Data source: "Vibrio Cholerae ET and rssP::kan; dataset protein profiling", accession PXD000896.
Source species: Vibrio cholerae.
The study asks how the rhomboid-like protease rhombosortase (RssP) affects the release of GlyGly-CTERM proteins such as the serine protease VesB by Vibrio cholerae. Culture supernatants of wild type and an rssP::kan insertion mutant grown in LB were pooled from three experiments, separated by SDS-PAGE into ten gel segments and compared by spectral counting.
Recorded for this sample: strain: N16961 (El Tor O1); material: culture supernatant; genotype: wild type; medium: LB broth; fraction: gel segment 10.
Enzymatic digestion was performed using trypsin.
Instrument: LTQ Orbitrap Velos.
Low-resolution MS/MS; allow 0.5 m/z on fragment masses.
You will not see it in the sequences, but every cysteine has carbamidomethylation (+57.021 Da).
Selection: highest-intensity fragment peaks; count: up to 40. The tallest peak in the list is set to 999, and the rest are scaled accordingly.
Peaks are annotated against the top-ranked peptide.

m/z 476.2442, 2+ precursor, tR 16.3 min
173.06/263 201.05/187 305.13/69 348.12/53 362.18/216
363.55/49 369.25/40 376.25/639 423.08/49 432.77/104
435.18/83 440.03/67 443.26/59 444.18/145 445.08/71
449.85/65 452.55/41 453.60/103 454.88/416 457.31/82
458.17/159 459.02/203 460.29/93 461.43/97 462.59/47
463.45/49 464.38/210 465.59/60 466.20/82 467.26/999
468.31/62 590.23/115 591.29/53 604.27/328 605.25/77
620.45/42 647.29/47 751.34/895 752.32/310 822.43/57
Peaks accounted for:
* 305.13 = y_3 +SAK
* 362.18 = y_4 +G
* 604.27 = y_6 +EL
* 751.34 = y_7 +M[Oxidation]
* 376.25 = y_7++
* 432.77 = y_8++ +L
* 201.05 = b_2 +SL
* 348.12 = b_3 +M[Oxidation]
* 590.23 = b_5 +EL
* 647.29 = b_6 +G
* 457.31 = y_5-H2O
* 458.17 = y_5-NH3
* 173.06 = a_2
* 467.26 = precursor-H2O++
* 591.29 = b_5 isotope
* 605.25 = y_6 isotope
* 752.32 = y_7 isotope
Interpretation: SLM[Oxidation]ELGSAK
Confidence in the match: confident, 98%
Formula: C39H70N10O15S; Calculated monoisotopic mass: 950.4743 Da; Precursor error: -0.5 ppm; Share of listed intensity explained: 68%; Order taken from the database: E4-L5, S7-K9